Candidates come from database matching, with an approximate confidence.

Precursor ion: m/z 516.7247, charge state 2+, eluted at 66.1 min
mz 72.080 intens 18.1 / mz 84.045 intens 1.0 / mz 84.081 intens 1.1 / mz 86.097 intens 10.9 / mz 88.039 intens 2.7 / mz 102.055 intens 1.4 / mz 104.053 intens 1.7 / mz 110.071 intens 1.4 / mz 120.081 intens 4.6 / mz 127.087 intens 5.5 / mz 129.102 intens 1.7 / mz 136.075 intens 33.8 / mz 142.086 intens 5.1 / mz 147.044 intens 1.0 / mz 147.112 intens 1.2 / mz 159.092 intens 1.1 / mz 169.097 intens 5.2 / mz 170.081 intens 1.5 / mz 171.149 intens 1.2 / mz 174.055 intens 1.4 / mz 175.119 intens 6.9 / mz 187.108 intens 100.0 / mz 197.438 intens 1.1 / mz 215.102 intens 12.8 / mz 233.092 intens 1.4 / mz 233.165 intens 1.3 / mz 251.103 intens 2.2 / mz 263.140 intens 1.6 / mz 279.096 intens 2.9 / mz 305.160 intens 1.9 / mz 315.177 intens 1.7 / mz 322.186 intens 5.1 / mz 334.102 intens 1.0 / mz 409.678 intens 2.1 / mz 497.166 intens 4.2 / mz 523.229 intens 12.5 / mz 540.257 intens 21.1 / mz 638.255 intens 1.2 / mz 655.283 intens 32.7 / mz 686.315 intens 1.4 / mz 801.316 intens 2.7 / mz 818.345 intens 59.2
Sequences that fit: {"DVYDW[Dioxidation]FR": "90%"}
Formula: C48H61N11O15
Backbone bonds with an ion: 5 of 6
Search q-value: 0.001
Organism: Sordaria macrospora
Order not fixed by the main ion series: D1-V2
Fragment assignments: 175.119 [y1], 322.186 [y2], 540.257 [y3], 655.283 [y4], 818.345 [y5], 409.678 [y5 2+], 215.102 [b2], 305.160 [y2-NH3], 523.229 [y3-NH3], 638.255 [y4-NH3], 801.316 [y5-NH3], 88.039 [a1], 187.108 [a2], 251.103 [int. YD-CO], 263.140 [int. VY], 279.096 [int. YD], 334.102 [int. DW[Dioxidation]], 497.166 [int. YDW[Dioxidation]], 72.080 [imm. V], 120.081 [imm. F], 136.075 [imm. Y], 159.092 [imm. W]

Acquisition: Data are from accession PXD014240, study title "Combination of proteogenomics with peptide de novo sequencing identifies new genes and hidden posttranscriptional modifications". This one is from Sordaria macrospora. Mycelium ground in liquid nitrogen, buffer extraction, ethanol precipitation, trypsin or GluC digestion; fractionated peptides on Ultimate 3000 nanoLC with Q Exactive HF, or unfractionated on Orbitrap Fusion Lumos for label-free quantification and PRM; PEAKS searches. Experimental condition: strain: R19027 (wild type); genotype: wild type; genome: PRJNA391581; material: mycelium; time: 7 days; medium: BMM liquid medium; method: trypsin digestion, pH 8. The proteins had been digested by trypsin.